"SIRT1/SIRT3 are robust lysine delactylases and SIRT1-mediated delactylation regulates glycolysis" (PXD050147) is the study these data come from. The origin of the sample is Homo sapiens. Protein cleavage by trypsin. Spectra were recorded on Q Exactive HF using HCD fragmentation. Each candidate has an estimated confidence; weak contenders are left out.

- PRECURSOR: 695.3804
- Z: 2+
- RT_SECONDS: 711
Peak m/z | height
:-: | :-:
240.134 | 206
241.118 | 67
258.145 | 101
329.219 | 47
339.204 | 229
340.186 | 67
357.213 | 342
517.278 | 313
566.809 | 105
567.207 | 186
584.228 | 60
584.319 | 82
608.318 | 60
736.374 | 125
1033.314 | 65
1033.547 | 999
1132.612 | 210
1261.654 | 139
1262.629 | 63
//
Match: KEVPK(lac)QQAAYR
Chance of being right: 60%
Runners-up: anything else 40%
Interpreted peaks: 608.318: y5 | 736.374: y6 | 1033.547: y8 | 517.278: y8 2+ | 1132.612: y9 | 566.809: y9 2+ | 1261.654: y10 | 258.145: b2 | 357.213: b3 | 240.134: b2-H2O | 241.118: b2-NH3 | 339.204: b3-H2O | 340.186: b3-NH3 | 329.219: a3